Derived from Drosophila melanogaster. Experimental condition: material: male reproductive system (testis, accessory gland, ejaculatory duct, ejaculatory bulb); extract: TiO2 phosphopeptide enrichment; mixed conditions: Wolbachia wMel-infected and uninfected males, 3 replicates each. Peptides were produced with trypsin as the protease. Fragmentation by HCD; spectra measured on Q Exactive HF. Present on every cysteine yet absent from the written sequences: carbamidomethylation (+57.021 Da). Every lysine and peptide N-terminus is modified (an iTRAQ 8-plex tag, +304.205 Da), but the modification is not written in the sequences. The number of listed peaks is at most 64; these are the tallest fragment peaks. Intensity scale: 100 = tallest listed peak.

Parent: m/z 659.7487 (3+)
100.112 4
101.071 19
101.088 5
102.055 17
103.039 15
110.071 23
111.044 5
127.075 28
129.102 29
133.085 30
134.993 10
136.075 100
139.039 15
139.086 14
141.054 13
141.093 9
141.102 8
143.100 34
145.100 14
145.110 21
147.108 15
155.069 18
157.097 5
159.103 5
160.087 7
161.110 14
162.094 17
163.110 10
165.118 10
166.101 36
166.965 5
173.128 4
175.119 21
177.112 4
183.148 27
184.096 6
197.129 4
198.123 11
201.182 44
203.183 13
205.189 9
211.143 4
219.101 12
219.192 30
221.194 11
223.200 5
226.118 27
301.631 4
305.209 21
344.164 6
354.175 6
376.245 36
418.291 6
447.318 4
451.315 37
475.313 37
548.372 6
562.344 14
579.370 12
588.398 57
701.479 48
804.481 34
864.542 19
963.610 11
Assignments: y1 (451.315); y2 (579.370); y4 (804.481); b1 (376.245); b2 (475.313); b3 (588.398); b4 (701.479); b5 (864.542); b6 (963.610); y2-17 (562.344); a2 (447.318); internal PQQ (354.175); imm Q (101.071); imm Y (136.075); intact tag (305.209)
Peptide matches:
* AVIIYVPIPQQK, near certain
Precursor error: -2.1 ppm
Explained intensity: 40%
Precursor neutral mass: 1976.224 Da
Order not shown by the fragments: P7-I8, P9-Q10